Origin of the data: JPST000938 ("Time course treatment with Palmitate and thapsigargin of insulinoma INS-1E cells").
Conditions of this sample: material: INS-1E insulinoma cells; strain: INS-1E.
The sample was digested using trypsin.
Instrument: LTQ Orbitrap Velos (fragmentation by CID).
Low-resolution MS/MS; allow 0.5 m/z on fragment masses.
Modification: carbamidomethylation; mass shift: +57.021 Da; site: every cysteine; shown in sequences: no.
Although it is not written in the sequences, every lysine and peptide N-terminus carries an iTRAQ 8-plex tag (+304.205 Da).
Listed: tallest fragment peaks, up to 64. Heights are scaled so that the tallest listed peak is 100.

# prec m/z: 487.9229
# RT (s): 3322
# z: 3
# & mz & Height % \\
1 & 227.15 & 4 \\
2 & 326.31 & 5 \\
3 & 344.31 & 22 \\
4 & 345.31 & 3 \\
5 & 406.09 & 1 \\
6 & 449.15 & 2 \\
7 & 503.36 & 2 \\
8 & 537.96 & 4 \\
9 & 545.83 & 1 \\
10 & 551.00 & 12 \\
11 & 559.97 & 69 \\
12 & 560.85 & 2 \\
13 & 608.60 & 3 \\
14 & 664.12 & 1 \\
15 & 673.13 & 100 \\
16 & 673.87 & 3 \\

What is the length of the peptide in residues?
The peptide has 10 residues.

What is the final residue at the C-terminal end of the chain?
The residue is valine (V).

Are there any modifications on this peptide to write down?
Yes, this peptide has oxidation on M3.

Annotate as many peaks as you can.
{"y3 +PEV": 344.31, "b6++": 503.36, "b7++ +I": 559.97, "b8++ +P": 608.60, "b9++ +E": 673.13, "y3-H2O": 326.31, "b7-H2O++": 551.00}

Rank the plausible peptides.
1) SLM[+15.9949]DHTIPEV, 98%

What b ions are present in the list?
b6, b7, b8 and b9.

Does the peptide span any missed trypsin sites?
None.

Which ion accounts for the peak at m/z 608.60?
The peak at m/z 608.60 is the ion b8++, which here means the first 8 residues (SLMDHTIP), charge 2+.